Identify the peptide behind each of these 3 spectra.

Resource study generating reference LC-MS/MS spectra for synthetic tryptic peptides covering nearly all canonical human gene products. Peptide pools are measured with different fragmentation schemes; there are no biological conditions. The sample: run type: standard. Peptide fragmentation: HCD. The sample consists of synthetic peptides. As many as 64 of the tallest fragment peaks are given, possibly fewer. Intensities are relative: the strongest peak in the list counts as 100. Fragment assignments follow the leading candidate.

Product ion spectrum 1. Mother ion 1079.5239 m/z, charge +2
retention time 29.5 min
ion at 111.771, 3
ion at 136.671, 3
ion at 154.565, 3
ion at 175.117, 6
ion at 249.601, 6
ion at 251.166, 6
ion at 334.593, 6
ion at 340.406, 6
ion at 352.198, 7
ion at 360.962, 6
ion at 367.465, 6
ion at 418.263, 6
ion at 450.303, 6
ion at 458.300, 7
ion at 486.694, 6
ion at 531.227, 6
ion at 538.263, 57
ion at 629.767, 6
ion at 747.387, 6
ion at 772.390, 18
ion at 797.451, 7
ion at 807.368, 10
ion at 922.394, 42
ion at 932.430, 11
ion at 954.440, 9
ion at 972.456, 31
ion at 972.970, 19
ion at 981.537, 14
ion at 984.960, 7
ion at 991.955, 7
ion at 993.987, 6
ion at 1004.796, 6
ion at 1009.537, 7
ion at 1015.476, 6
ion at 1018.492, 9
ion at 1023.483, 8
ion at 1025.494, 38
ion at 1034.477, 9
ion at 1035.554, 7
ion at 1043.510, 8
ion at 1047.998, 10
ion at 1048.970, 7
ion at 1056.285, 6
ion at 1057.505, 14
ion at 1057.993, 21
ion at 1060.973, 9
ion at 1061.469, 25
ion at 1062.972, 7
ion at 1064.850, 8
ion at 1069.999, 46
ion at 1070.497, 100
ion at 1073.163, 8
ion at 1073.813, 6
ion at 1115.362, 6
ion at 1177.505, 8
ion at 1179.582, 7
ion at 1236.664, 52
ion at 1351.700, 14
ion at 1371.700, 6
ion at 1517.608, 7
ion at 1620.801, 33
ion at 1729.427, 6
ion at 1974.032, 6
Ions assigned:
mz,ion
175.117,y1
352.198,b3
538.263,b5
797.451,y7
807.368,b8
922.394,b9
972.456,y19^2
981.537,y9
1177.505,b12
1236.664,y12
1351.700,y13
1620.801,y16
Suggested sequence: TLHADPGDDPGTPSPSPEVIR - 90%
Calculated mass: 2157.0338 Da | Order taken from the database: T1-L2, A4-D5, P6-D8, P10-T12, P13-S14, P15-I20

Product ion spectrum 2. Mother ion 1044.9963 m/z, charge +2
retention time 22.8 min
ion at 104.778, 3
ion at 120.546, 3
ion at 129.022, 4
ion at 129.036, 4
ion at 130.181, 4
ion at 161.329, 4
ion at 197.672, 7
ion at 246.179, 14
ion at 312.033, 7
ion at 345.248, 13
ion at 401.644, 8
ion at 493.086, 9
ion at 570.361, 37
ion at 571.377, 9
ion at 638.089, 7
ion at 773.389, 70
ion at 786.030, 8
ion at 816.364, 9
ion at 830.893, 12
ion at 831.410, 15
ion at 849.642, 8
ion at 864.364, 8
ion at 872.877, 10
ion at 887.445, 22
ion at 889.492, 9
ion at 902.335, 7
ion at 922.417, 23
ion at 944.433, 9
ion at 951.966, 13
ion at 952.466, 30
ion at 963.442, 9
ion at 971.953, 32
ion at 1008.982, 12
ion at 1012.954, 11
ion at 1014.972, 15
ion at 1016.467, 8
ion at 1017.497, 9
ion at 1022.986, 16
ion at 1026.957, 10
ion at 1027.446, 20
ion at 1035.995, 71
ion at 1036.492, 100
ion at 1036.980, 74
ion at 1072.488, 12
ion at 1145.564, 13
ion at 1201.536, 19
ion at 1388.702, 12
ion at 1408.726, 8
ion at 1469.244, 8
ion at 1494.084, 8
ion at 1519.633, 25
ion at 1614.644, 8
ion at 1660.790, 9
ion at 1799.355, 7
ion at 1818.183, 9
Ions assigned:
mz,ion
246.179,y2
345.248,y3
570.361,y6
773.389,y16^2
830.893,y17^2
864.364,b18-17^2
872.877,b18^2
887.445,y18^2
922.417,b19^2
944.433,b10
951.966,y19^2
963.442,b20-17^2
971.953,b20^2
1017.497,y10
1035.995,p-18^2
1036.492,p-17^2
1072.488,b11
1145.564,y11
1201.536,b12
1519.633,b15
1660.790,y17
Suggested sequence: GEEIDTGGGKQESC[Carbamidomethyl]APGAVVK - 99%
Calculated mass: 2087.9793 Da | Order taken from the database: G1-E2, T6-K10, S13-A15, P16-A18

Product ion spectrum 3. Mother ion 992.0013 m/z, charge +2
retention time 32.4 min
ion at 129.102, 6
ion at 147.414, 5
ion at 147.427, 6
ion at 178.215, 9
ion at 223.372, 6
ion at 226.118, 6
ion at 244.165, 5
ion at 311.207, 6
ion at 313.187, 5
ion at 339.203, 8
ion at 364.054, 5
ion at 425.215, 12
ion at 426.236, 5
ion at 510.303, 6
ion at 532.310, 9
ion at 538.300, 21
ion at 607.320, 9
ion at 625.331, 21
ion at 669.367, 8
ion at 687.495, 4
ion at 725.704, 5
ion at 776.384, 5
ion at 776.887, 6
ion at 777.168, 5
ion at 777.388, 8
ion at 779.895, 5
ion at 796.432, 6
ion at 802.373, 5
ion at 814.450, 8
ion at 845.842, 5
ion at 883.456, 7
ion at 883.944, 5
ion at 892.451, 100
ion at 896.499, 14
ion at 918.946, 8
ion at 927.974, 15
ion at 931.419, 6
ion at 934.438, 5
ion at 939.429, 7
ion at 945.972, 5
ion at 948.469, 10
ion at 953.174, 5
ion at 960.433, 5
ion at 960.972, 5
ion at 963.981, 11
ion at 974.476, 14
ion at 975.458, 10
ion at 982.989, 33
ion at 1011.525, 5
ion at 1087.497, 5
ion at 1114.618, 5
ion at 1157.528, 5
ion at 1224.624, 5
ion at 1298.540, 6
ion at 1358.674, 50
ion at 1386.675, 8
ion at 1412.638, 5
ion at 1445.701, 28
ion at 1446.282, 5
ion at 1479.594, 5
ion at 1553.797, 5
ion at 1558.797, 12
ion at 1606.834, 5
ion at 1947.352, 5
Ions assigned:
mz,ion
129.102,y1-18
226.118,int GAP
339.203,int PGAL
425.215,b6
426.236,int PGALS
510.303,a7
532.310,y5
538.300,b7
607.320,b8-18
625.331,b8
669.367,y6
779.895,y15^2
883.456,y18-18^2
883.944,y18-17^2
892.451,y18^2
896.499,y9
918.946,b20^2
927.974,y19^2
982.989,p-18^2
1011.525,y10
1087.497,b12
1358.674,y13
1445.701,y14
1558.797,y15
Suggested sequence: AGAPGALSPSYDGGLHGLQSK - 99%
Calculated mass: 1981.9858 Da | Order taken from the database: A1-G2, P4-A6, P9-Y11, G13-L15, G17-S20